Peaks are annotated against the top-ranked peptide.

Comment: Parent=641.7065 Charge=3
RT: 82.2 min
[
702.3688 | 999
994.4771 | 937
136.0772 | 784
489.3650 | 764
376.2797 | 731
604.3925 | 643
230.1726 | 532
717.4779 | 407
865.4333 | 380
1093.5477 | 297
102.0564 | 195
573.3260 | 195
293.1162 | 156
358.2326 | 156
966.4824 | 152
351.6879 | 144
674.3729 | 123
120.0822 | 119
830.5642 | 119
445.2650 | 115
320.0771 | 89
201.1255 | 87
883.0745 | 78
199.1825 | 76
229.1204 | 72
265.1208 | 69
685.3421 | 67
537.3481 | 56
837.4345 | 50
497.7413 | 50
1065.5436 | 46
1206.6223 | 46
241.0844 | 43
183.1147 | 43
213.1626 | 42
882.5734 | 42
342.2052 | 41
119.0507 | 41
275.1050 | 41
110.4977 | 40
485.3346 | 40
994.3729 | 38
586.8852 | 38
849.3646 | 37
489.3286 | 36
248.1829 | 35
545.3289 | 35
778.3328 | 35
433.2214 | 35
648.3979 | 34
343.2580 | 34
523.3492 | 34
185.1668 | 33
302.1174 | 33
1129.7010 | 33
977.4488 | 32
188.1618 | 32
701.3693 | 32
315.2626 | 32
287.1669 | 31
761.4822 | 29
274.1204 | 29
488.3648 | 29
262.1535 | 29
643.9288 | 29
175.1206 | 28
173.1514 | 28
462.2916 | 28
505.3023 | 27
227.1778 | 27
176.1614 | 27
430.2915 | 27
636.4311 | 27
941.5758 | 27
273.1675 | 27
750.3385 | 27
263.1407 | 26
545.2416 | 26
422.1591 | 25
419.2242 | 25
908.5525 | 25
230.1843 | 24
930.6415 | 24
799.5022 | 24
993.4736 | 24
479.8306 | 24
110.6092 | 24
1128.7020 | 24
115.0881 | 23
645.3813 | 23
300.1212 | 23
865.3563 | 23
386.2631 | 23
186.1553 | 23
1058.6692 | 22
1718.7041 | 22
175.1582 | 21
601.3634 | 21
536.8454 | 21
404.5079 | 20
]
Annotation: 702.3688 b4, 994.4771 b6, 136.0772 imm(Y), 489.3650 y2, 376.2797 y1, 604.3925 y3, 230.1726 cleaved tag, 717.4779 y4, 865.4333 b5, 1093.5477 b7, 102.0564 imm(E), 573.3260 b3, 293.1162 internal EY, 358.2326 b1, 966.4824 a6, 674.3729 a4, 830.5642 y5, 445.2650 b2, 201.1255 internal EV-CO, 199.1825 internal LL-CO, 229.1204 internal EV, 265.1208 internal EY-CO, 685.3421 b4-NH3, 837.4345 a5, 1206.6223 b8, 213.1626 internal VL, 342.2052 internal EVL, 275.1050 internal EY-H2O, 545.3289 a3, 185.1668 internal VL-CO, 977.4488 b6-NH3, 227.1778 internal LL, 422.1591 internal EYE, 1058.6692 y7
Call: [TMT6plex]-QSQEYEVLLDIK[TMT6plex]
P(correct): 99%
Mods: a TMT 6/10/11-plex tag on the N-terminus and a TMT 6/10/11-plex tag on K12
Chemical formula: C81[13C]8H145N17[15N]2O27
Theoretical neutral mass: 1922.0766 Da
Error: +10.9 ppm
Intensity explained: 79%
Cleavages seen: 11 of 11
Looks chimeric with: [TMT6plex]-IAAYLFK[TMT6plex], 2+, precursor 642.42. Ions: 485.3346 b3, 523.3492 y2, 636.4311 y3, 648.3979 b4, 761.4822 b5, 799.5022 y4, 908.5525 b6, 941.5758 y6

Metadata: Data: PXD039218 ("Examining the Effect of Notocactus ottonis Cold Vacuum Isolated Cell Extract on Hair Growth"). Topical application of a cactus (Notocactus ottonis) cell extract, minoxidil (positive control) or vehicle was tested for hair growth in mice. Back skin was sampled at 1, 2 and 3 weeks for TMT-based proteomics. Sample details: organism: Mus musculus; material: skin; treatment: vehicle (propylene glycol, ethanol, water); time: 1 week; fraction: 4. Proteolysis: trypsin. Instrument and fragmentation method: Q Exactive, HCD.